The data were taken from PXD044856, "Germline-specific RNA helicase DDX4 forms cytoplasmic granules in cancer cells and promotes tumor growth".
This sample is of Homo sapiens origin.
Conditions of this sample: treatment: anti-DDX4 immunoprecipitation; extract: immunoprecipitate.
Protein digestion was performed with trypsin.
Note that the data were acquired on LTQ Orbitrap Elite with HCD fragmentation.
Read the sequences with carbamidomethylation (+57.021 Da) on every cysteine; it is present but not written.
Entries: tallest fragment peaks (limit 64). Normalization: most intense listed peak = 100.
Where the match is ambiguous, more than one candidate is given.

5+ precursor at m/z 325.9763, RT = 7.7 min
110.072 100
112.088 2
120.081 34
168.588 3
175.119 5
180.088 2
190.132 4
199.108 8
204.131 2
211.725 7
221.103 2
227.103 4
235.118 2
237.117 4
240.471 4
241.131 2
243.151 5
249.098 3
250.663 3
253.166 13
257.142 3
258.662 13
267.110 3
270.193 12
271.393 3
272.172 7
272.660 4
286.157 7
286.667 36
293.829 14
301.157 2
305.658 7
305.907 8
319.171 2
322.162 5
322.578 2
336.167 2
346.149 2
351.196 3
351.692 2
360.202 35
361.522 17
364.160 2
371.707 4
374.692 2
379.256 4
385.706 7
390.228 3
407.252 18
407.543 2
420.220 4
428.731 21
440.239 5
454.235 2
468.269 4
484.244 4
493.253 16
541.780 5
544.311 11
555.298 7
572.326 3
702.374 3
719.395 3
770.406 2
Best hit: IRHHPEHFSGRPR
Certainty: confident
Modifications: none; Formula: C71H108N28O17; Calculated monoisotopic mass: 1624.8447 Da; Explained intensity: 81%; Bond coverage: 10 of 12; Protein: Fibronectin (FN1, P02751); Protein positions: 1481-1493; Neutral mass: 1624.845 Da; Residues whose order the peaks leave open: I1-R2, G10-R11
Fragment matches:
immonium H 110.072
immonium R-NH3 112.088
immonium F 120.081
y1+ 175.119
internal-PE-CO 199.108
b3++ 204.131
internal-PE 227.103
internal-HP 235.118
y6+++ 240.471
y4++ 243.151
internal-EH-H2O 249.098
b2-NH3+ 253.166
internal-EH 267.110
b2+ 270.193
y2+ 272.172
b4++ 272.660
y7+++ 286.157
y5++ 286.667
internal-HPE-H2O 346.149
y6-H2O++ 351.196
y6-NH3++ 351.692
y6++ 360.202
y9+++ 361.522
internal-HPE 364.160
a3+ 379.256
b6++ 385.706
b3-NH3+ 390.228
b3+ 407.252
y7-NH3++ 420.220
y7++ 428.731
b7++ 454.235
y4-NH3+ 468.269
y8-H2O++ 484.244
y8++ 493.253
y9++ 541.780
b4+ 544.311
y5-NH3+ 555.298
y5+ 572.326
y6-NH3+ 702.374
y6+ 719.395
b6+ 770.406